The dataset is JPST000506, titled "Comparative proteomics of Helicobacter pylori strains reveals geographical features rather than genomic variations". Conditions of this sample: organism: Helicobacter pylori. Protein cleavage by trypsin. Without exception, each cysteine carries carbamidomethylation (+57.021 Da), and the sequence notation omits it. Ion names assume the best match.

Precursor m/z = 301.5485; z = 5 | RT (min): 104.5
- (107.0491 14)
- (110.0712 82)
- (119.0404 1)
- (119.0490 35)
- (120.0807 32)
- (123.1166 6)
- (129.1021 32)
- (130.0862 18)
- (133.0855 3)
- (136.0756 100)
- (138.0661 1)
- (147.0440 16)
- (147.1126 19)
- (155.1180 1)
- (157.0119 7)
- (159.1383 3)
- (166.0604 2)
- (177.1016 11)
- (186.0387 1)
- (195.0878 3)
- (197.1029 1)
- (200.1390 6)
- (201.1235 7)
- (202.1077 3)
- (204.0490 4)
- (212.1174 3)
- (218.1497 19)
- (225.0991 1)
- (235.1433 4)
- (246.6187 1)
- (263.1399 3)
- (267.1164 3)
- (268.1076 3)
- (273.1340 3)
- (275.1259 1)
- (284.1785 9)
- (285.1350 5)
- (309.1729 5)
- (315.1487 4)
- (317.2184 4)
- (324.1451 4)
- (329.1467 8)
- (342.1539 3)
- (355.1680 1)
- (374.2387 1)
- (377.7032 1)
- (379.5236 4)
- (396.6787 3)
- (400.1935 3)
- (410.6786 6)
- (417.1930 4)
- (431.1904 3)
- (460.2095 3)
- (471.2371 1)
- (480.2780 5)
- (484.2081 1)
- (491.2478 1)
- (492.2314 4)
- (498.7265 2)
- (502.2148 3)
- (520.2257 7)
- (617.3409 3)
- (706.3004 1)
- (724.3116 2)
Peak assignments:
- y1 +K, 147.11
- y2 +A, 218.15
- y3 +V, 317.22
- y4 +Y, 480.28
- y5 +H, 617.34
- y5 2+, 309.17
- y6 2+ +H, 377.70
- y10 3+, 379.52
- b9 3+, 342.15
- y1-H2O, 129.10
- y1-NH3, 130.09
- y2-H2O, 200.14
- y2-NH3, 201.12
- y9-H2O 2+, 491.25
- int. HG, 195.09
- int. SH-CO, 197.10
- int. SH, 225.10
- int. YV-CO, 235.14
- int. YV, 263.14
- int. HH, 275.13
- int. FH, 285.14
- int. HYVA, 471.24
- imm H, 110.07
- imm F, 120.08
- imm Y, 136.08
Call: YGFHGTSHHYVAK
Confidence: high
Modified residues: none
Calculated mass: 1502.7055 Da
Bond coverage: 7 of 12
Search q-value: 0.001
From protein: Acetate kinase (ackA, Q9ZKU5)
Species: Helicobacter pylori
Observed mass: 1502.706 Da